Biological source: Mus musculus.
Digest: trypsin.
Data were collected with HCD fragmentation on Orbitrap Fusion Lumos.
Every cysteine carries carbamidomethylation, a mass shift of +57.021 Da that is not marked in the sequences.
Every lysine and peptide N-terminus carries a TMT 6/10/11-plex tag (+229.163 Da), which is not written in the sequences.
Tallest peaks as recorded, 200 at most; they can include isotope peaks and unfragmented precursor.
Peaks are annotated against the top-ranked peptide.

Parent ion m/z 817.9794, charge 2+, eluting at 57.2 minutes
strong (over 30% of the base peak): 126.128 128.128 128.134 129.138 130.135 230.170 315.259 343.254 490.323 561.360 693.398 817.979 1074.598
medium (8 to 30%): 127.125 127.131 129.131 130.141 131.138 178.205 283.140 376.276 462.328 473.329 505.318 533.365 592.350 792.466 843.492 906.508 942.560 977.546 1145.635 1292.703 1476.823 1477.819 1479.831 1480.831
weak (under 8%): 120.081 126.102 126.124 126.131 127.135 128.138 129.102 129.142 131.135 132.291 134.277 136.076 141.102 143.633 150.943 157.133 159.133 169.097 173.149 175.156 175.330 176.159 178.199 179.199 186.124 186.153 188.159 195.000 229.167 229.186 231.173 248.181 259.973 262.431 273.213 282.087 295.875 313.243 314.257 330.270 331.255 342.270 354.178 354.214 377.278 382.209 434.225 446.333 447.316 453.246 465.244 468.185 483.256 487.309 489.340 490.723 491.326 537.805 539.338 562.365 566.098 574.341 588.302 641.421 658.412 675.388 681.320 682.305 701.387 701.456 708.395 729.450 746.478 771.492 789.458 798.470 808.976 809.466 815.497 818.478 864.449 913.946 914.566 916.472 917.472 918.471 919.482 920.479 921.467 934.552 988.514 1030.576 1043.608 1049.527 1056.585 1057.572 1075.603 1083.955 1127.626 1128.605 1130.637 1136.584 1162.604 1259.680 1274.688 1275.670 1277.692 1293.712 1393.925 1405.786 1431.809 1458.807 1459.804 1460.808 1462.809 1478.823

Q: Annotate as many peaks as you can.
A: 376.28 = y1; 505.32 = y2; 592.35 = y3; 693.40 = y4; 792.47 = y5; 906.51 = y6; 977.55 = y7; 1074.60 = y8; 537.81 = y8^2; 1145.64 = y9; 1292.70 = y10; 343.25 = b1; 490.32 = b2; 561.36 = b3; 658.41 = b4; 729.45 = b5; 843.49 = b6; 942.56 = b7; 1043.61 = b8; 1130.64 = b9; 1259.68 = b10; 487.31 = y2-18; 574.34 = y3-18; 675.39 = y4-18; 1056.59 = y8-18; 1057.57 = y8-17; 1127.63 = y9-18; 1128.61 = y9-17; 1274.69 = y10-18; 1275.67 = y10-17; 315.26 = a1; 462.33 = a2; 533.37 = a3; 701.46 = a5; 815.50 = a6; 914.57 = a7; 808.98 = prec-18^2; 809.47 = prec-17^2; 817.98 = prec^2; 141.10 = int AP-28; 169.10 = int AP; 283.14 = int PAN; 354.18 = int APAN; 382.21 = int PANV; 483.26 = int PANVT; 120.08 = immonium F; 230.17 = tag ion; 126.12 = reporter; 126.13 = reporter; 126.13 = reporter; 127.13 = reporter; 127.13 = reporter; 127.14 = reporter; 128.13 = reporter; 128.13 = reporter; 128.14 = reporter; 129.13 = reporter; 129.14 = reporter; 129.14 = reporter; 130.14 = reporter; 130.14 = reporter; 131.14 = reporter; 131.14 = reporter; 231.17 = tag ion M+1; 377.28 = y1 M+1; 491.33 = b2 M+1; 562.37 = b3 M+1; 818.48 = prec^2 M+1; 1075.60 = y8 M+1; 1293.71 = y10 M+1

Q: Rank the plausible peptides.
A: IFAPANVTSEK [0.99]